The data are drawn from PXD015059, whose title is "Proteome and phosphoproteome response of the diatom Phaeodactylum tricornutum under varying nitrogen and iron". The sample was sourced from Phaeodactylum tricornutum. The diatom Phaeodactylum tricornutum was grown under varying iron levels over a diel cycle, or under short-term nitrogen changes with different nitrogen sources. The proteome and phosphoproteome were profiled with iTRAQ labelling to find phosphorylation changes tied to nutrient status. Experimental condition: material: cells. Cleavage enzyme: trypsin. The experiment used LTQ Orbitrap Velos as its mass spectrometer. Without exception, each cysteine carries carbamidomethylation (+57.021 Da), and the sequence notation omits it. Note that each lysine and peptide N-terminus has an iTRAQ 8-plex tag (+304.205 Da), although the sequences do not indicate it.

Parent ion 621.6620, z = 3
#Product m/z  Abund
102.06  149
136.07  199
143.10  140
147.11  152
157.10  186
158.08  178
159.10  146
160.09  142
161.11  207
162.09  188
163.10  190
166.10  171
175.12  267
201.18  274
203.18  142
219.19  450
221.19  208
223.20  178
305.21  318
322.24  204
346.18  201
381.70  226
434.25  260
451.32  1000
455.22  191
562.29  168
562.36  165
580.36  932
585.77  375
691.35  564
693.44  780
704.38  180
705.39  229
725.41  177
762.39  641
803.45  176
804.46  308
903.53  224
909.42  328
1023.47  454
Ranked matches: {"EQEAM[+15.9949]NFLEK": "99%"}
PTMs: oxidation on M5; Elemental formula: C67[13C]14H131N19[15N]2O26S; Monoisotopic mass: 1861.9705 Da; Precursor mass error: -3.4 ppm; Matched intensity: 46%; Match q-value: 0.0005; Taxon: Phaeodactylum tricornutum; Stretches of unproven order: Q2-E3
Interpreted peaks: {"y1": 451.32, "y2": 580.36, "y3": 693.44, "b1": 434.25, "b3": 691.35, "b4": 762.39, "b5": 909.42, "b6": 1023.47, "immonium E": 102.06, "tag ion": 305.21}